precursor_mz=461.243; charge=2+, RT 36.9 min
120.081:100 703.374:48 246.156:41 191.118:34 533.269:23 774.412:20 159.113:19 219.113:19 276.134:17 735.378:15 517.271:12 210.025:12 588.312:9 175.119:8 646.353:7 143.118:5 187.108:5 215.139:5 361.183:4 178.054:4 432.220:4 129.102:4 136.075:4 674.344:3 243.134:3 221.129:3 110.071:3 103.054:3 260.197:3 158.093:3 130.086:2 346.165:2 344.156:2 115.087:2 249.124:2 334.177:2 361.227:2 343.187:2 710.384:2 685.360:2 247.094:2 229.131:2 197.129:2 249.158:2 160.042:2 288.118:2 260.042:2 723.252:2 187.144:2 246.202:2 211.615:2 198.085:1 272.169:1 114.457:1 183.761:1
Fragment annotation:
y1: 175.119
y2: 246.156
y3: 361.183
y4: 432.220
y5: 533.269
y6: 646.353
y7: 703.374
y8: 774.412
b2: 219.113
b3: 276.134
y1-NH3: 158.093
y2-NH3: 229.131
y3-NH3: 344.156
y7-H2O: 685.360
y7-H2O^2: 343.187
a2: 191.118
int. LT-CO: 187.144
int. LT-H2O: 197.129
int. LT: 215.139
int. TAD: 288.118
imm(F): 120.081
Peptide candidates: {"FAGLTADAR": "99%"}
Calculated monoisotopic mass: 920.4716 Da | Matched intensity: 71% | Bonds covered: 8 of 8 | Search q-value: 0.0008 | Observed mass: 920.471 Da | Cleavage: one end was not made by the enzyme | Order not shown by the fragments: none

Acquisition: Digestion protease: trypsin. Instrument: Q Exactive; fragmentation: HCD.